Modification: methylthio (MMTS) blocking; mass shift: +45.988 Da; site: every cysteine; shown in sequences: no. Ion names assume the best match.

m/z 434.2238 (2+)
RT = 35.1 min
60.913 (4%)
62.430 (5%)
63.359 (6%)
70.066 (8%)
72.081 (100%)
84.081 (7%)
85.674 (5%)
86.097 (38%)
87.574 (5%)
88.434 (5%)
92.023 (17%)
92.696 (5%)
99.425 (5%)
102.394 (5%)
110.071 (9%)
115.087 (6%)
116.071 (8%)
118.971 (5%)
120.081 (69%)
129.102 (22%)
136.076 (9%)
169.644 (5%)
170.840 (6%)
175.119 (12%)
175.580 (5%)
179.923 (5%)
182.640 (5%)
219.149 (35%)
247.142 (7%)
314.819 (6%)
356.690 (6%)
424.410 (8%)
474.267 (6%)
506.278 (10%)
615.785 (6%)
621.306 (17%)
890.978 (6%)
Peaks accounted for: y1 +R = 175.119 | y4 +MIS = 506.278 | y5 +D = 621.306 | b2 +VF = 247.142 | a2 = 219.149 | imm(V) = 72.081 | imm(L/I) = 86.097 | imm(F) = 120.081
Assignment: VFDMISR
P(correct): 0.75
Precursor neutral mass: 866.433 Da

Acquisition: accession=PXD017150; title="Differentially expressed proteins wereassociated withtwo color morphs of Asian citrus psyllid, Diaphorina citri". The sample was obtained from Diaphorina citri. Proteins were digested with trypsin. Instrument used: Q Exactive.